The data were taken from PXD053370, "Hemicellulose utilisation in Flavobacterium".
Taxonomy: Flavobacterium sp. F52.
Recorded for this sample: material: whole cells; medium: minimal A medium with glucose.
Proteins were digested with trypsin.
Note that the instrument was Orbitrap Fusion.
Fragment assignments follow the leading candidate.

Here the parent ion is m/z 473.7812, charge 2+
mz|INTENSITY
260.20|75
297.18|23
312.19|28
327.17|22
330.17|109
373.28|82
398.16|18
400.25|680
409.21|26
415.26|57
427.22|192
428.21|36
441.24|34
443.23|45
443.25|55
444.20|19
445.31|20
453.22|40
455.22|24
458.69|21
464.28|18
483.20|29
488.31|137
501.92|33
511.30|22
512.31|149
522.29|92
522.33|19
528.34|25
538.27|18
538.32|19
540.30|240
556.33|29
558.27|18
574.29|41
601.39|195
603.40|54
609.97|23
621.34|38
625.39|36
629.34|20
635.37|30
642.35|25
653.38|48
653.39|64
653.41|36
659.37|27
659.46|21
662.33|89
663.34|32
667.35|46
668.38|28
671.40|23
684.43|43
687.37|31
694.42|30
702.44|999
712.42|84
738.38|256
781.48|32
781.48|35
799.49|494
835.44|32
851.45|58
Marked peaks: y2 +LK 260.20, y3 +L 373.28, y4 +D 488.31, y5 +I 601.39, y6 +T 702.44, y7 +P 799.49, y7^2 400.25, b5 574.29, b6 +L 687.37, y6-H2O 684.43, y7-H2O 781.48, b4-H2O 441.24, TID internal 330.17, PTID internal 427.22, TIDL internal 443.25, PTIDL internal 540.30, PTIDLL internal 653.39
Peptide call: FPTIDLLK, 99%
Chemical formula: C46H75N9O12; Theoretical neutral mass: 945.5535 Da; Error: -6.0 ppm; Matched intensity: 65%; Observed mass: 945.548 Da; Stretches of unproven order: L7-K8